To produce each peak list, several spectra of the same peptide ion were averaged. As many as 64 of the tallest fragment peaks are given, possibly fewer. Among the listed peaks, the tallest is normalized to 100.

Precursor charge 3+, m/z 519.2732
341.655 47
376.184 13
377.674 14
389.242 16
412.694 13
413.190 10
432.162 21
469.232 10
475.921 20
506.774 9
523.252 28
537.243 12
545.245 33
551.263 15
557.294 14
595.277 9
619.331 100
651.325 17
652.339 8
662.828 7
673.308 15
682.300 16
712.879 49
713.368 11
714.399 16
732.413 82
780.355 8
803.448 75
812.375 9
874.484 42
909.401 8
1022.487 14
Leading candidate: MHYLHAALTETLR 0.99
PTMs: none; Calculated monoisotopic mass: 1554.7977 Da; Explained intensity: 72%; Stretches of unproven order: H2-Y3, T9-E10, T11-R13
Marked peaks:
619.331 y_5
732.413 y_6
803.448 y_7
712.879 y_12²⁺
341.655 b_5²⁺
874.484 y_8
545.245 b_4
432.162 b_3
714.399 y_6-H2O
682.300 b_5
389.242 y_3
551.263 internal-HYLH
412.694 b_7²⁺
413.190 b_7²⁺ isotope
469.232 b_8²⁺

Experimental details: This one is from Zea mays. The fragmentation method was CID.